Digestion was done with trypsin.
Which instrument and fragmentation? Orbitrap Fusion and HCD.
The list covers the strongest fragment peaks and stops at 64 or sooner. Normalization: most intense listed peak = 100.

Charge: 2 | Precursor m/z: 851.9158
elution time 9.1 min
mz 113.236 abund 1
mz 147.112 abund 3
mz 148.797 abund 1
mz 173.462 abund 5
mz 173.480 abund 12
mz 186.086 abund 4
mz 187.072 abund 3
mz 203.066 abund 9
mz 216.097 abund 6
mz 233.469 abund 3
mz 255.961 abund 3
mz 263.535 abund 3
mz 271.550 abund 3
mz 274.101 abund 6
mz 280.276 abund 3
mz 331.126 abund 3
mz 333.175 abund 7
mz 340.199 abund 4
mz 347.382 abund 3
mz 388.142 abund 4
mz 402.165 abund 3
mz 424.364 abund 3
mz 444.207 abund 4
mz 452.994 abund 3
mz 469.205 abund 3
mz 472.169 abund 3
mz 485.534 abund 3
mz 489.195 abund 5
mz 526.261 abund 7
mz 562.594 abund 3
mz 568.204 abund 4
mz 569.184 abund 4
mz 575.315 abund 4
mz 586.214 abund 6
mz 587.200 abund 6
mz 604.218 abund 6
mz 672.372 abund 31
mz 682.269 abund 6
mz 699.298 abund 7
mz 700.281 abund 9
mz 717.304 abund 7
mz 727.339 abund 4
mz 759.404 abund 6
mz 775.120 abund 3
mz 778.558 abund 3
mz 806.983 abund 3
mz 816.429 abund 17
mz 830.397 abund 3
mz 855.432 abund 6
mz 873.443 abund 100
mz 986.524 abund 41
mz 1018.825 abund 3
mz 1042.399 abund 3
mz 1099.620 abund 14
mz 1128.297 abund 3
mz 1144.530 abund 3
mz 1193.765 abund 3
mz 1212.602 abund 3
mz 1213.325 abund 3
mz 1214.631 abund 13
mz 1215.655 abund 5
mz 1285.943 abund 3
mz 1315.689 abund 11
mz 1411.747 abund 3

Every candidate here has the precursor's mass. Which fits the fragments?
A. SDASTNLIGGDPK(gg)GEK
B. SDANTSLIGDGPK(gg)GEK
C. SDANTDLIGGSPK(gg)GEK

C (SDANTDLIGGSPK(gg)GEK).

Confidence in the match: confident
Assigned peaks: 147.112: y1, 186.086: internal AN, 187.072: internal DA, 203.066: b2, 216.097: internal NT, 274.101: b3, 331.126: internal NTD, 333.175: y3, 340.199: internal PK(gg), 388.142: b4, 402.165: internal DANT, 444.207: internal NTDL, 472.169: b5-NH3, 489.195: b5, 526.261: internal PK(gg)GE, 575.315: y4, 586.214: b6-H2O, 587.200: b6-NH3, 604.218: b6, 672.372: y5, 699.298: b7-H2O, 700.281: b7-NH3, 717.304: b7, 759.404: y6, 816.429: y7, 830.397: b8, 855.432: y8-H2O, 873.443: y8, 986.524: y9, 1099.620: y10, 1214.631: y11, 1315.689: y12